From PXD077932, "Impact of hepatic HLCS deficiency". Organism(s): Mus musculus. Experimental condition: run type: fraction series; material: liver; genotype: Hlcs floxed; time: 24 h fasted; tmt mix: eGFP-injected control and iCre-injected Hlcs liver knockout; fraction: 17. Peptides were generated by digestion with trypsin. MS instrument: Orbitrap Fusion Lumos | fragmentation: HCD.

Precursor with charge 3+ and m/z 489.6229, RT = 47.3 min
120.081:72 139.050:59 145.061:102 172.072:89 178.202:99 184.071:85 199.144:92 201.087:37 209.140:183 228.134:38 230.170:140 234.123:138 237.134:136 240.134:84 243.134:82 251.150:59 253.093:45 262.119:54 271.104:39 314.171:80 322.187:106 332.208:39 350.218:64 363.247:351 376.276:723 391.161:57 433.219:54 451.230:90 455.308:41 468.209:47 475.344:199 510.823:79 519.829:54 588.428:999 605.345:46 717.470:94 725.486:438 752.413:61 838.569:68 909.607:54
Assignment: GSGNLEAIHVIK[TMT6plex]
Certainty: 0.95
PTMs: a TMT 6/10/11-plex tag on K12; Formula: C62[13C]4H112N17[15N]O19; Calculated monoisotopic mass: 1465.8456 Da; Error: +0.9 ppm; Share of listed intensity explained: 76%; Bonds covered: 7 of 11; Protein's organism: Mus musculus; Order not shown by the fragments: G1-S2, G3-L5, V10-I11
Annotation: {"376.276": "y1", "588.428": "y3", "725.486": "y4", "363.247": "y4²⁺", "838.569": "y5", "909.607": "y6", "455.308": "y6²⁺", "519.829": "y7²⁺", "145.061": "b2", "510.823": "y7-H2O²⁺", "184.071": "b3-H2O", "172.072": "GN internal", "201.087": "EA internal", "209.140": "HV-CO internal", "228.134": "NL internal", "237.134": "HV internal", "243.134": "LE internal", "251.150": "IH internal", "314.171": "LEA internal", "322.187": "AIH internal", "350.218": "IHV internal", "451.230": "EAIH internal", "230.170": "whole tag"}